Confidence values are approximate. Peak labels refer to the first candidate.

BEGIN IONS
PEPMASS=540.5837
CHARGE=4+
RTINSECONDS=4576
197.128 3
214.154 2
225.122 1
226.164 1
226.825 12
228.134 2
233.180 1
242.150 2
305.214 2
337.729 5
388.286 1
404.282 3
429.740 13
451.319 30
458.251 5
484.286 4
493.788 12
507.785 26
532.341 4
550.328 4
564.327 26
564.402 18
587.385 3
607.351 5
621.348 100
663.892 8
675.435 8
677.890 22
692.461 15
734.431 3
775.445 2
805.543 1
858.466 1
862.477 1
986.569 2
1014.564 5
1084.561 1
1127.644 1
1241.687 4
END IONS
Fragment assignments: y1+ +K[+304.2071] 451.319, y1++ 226.164, y2+ +I 564.402, y3+ +Q 692.461, y4+ +I 805.543, b5+ 858.466, b5++ 429.740, b6++ +G 458.251, b7+ +V 1014.564, b7++ 507.785, b8+ +I 1127.644, b8++ 564.327, b9+ +N 1241.687, b9++ 621.348, b10++ +L 677.890, b11++ +I 734.431, y3-NH3+ 675.435, a7+ 986.569, int(IQ-CO) 214.154, int(IN) 228.134, int(IQ) 242.150, whole tag 305.214
Rank 1: [+304.2071]-RPANDGVINLIQIK[+304.2071] (prob. 99%)
Elemental formula: C84[13C]14H169N23[15N]4O26; Bonds covered: 9 of 13; Protein match: Putative pilus assembly transmembrane protein (PilQ, Q6MRH2); Location: 252-265; Organism: Bdellovibrio bacteriovorus; Order not shown by the fragments: R1-D5

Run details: Biological source: Bdellovibrio bacteriovorus HD100. Sample conditions: strain: HD100 and K-12 MG1655; material: cell pellet; genotype: wild type; medium: Ca/HEPES buffer. enzyme=trypsin. Mass spectrometer: Orbitrap Fusion Lumos.